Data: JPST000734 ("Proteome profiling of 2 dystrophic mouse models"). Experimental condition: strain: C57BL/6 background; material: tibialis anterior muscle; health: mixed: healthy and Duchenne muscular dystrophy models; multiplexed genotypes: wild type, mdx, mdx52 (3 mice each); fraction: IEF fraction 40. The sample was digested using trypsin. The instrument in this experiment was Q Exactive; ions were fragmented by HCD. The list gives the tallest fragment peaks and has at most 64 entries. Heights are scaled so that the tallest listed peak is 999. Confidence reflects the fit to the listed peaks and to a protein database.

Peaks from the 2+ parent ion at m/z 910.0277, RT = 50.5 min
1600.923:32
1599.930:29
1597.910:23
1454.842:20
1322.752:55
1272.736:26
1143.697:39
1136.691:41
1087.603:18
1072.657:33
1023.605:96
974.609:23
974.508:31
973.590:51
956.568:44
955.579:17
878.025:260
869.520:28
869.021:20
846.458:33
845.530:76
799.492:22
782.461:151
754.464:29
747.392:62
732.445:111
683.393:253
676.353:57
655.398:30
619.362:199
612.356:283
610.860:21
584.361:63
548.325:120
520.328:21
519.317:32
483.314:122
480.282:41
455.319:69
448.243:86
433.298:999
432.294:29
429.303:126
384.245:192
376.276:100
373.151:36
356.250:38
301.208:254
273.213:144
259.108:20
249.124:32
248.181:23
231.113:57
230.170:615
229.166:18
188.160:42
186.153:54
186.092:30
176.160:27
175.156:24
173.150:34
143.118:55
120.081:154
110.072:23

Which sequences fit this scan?
(tmt)-AM(ox)VEAVQLIADGK(tmt)
Confidence in the match: 99%
Alternatives: none in contention

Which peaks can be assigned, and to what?
230.170 is tag ion, 273.213 is a_1, 301.208 is b_1, 376.276 is y_1, 384.245 is b_2-CH4SO, 433.298 is y_2, 448.243 is b_2, 483.314 is b_3-CH4SO, 519.317 is a_3, 548.325 is y_3, 612.356 is b_4-CH4SO, 619.362 is y_4, 676.353 is b_4, 683.393 is b_5-CH4SO, 732.445 is y_5, 747.392 is b_5, 782.461 is b_6-CH4SO, 845.530 is y_6, 846.458 is b_6, 878.025 is parent-CH4SO++, 955.579 is y_7-H2O, 956.568 is y_7-NH3, 973.590 is y_7, 1023.605 is b_8-CH4SO, 1072.657 is y_8, 1087.603 is b_8, 1136.691 is b_9-CH4SO, 1143.697 is y_9, 1272.736 is y_10, 1322.752 is b_11-CH4SO, 1454.842 is y_12-CH4SO

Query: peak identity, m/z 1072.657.
It is y_8 at m/z 1072.657: the last 8 residues (VQLIADGK), charge 1+.